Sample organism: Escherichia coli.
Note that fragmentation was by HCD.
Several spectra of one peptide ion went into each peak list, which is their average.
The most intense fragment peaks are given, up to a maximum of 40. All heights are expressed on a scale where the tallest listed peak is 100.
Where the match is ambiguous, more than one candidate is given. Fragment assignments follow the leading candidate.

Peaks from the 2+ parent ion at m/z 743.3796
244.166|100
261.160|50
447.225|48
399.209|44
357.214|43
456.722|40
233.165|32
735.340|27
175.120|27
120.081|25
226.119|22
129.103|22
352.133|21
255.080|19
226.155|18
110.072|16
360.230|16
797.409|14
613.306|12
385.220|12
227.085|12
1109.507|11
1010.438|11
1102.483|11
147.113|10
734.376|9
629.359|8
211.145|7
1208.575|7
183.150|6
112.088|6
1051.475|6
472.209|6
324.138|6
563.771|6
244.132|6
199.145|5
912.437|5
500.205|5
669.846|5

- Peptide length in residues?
  The peptide is 12 residues long.

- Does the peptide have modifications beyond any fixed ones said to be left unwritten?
  No reportable modification.

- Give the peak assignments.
  175.120 y1; 797.409 y6; 399.209 y6++; 912.437 y7; 456.722 y7++; 563.771 y9++; 613.306 y10++; 669.846 y11++; 261.160 b2; 360.230 b3; 1010.438 y8-NH3; 1109.507 y9-NH3; 1208.575 y10-NH3; 233.165 a2; 734.376 p-H2O++; 199.145 internal VV; 112.088 immonium R-NH3; 120.081 immonium F

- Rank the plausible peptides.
  FLVVDDFSTMRR (secure, 99%)